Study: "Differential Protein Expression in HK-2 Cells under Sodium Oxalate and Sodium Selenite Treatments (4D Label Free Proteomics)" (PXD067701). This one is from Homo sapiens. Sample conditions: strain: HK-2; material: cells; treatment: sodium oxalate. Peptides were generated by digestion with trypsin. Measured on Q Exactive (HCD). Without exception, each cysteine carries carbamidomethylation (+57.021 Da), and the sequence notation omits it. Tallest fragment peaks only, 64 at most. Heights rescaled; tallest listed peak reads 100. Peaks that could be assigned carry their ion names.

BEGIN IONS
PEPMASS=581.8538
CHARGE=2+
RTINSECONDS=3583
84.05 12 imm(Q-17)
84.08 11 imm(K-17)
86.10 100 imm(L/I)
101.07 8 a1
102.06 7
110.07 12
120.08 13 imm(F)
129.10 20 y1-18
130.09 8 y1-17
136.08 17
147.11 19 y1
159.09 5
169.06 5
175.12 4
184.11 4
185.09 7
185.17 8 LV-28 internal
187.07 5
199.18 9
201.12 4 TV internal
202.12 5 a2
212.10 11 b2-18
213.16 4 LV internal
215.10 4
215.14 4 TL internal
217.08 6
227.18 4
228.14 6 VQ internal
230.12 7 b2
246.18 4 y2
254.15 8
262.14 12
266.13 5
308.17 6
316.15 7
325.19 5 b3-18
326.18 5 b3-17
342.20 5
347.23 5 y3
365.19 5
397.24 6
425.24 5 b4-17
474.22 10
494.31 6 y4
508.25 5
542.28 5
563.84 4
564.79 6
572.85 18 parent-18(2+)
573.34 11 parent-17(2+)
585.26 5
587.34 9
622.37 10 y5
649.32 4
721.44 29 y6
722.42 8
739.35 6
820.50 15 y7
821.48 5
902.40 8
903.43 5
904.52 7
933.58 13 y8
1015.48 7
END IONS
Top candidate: QTLVVQFTVK
Reliability: secure, 99%
Mods: none
Elemental formula: C54H91N13O15
Theoretical neutral mass: 1161.6758 Da
Precursor mass error: +14.9 ppm
Explained intensity: 61%
Bond coverage: 8 of 9
Source protein: Calreticulin (CALR, P27797)
Protein positions: 89-98
Organism: Homo sapiens
Termini: one end was not made by the enzyme